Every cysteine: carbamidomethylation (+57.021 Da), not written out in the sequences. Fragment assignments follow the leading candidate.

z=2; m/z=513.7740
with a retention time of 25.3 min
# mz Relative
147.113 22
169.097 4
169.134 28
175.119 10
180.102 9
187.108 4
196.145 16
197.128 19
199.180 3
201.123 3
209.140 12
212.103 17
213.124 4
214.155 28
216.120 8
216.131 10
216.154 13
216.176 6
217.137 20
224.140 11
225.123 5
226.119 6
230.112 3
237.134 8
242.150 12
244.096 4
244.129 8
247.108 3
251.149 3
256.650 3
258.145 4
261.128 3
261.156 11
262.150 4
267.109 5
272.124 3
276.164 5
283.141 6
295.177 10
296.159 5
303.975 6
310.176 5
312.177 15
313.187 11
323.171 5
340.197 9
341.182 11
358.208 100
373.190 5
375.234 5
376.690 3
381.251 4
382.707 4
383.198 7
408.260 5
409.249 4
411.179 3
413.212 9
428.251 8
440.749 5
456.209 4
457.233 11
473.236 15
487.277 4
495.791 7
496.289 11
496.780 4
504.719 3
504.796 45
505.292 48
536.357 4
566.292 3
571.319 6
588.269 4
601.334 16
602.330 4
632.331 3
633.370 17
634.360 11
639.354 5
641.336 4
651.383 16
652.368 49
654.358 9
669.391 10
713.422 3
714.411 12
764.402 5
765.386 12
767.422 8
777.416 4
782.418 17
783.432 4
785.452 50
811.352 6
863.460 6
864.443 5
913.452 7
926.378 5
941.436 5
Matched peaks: 147.113 = y1+; 217.137 = a2+; 258.145 = y2-H2O+; 373.190 = b3+; 382.707 = y6-H2O++; 383.198 = y6-NH3++; 413.212 = y3+; 457.233 = y7++; 654.358 = y5+; 764.402 = y6-H2O+; 765.386 = y6-NH3+; 782.418 = y6+; 913.452 = y7+
Best candidate: LMQLQHEK
Probability: 0.90
Modified residues: none
Formula: C44H75N13O13S
Monoisotopic mass: 1025.5328 Da
Error: +0.6 ppm
Share of listed intensity explained: 13%
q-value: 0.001
Protein: Coiled-coil domain containing 6 (CCDC6, F1N091)
Residues: 152-159
Protein's organism: Bos taurus
Neutral mass: 1025.533 Da
Residues whose order the peaks leave open: L4-Q5, H6-E7
Apparently also in the isolation window: QLALKDPNK (2+), giving 242.150 = b2+; 261.156 = y2+; 313.187 = b3+; 358.208 = y3+; 473.236 = y4+; 601.334 = y5+; 669.391 = b6+; 714.411 = y6+; 785.452 = y7+

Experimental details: Taxonomy: Bos taurus. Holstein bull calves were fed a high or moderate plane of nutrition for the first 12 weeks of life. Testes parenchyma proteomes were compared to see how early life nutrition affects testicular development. enzyme=trypsin. Precursors were fragmented using HCD; instrument: Q Exactive.